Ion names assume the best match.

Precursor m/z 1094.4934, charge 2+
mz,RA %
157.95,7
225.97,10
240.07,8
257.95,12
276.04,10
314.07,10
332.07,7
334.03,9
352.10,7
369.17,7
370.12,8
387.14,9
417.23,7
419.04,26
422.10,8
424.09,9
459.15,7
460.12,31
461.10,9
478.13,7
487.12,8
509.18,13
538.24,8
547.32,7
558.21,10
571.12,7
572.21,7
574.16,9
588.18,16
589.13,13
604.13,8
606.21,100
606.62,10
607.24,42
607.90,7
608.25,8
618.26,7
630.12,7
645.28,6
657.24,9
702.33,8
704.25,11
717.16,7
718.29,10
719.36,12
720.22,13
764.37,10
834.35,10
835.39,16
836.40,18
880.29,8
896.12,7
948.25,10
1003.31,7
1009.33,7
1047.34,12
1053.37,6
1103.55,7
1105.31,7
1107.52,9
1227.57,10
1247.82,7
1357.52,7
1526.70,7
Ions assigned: 422.10 (y3 +FQK), 509.18 (y4 +S), 606.21 (y5 +P), 719.36 (y6 +I), 834.35 (y7 +D), 1009.33 (y16^2+), 460.12 (b4), 589.13 (b5 +E), 720.22 (b6 +M), 588.18 (y5-H2O), 314.07 (b3-NH3), 571.12 (b5-H2O), 702.33 (y6-NH3 or b6-H2O), 461.10 (b4 isotope)
Interpretation: GLC(cam)EEMLNM(ox)LM(ox)DIPSFQK (fairly high)
Monoisotopic mass: 2186.9720 Da
Precursor mass error: +0.1 ppm
Matched intensity: 35%
Cleavages seen: 9 of 17
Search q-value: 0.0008
Observed mass: 2186.972 Da

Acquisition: The material is from Trichodesmium erythraeum IMS101. The sample: strain: IMS101. Proteins were proteolysed with trypsin. Data acquired on Orbitrap Fusion. Low-resolution MS/MS; allow 0.5 m/z on fragment masses.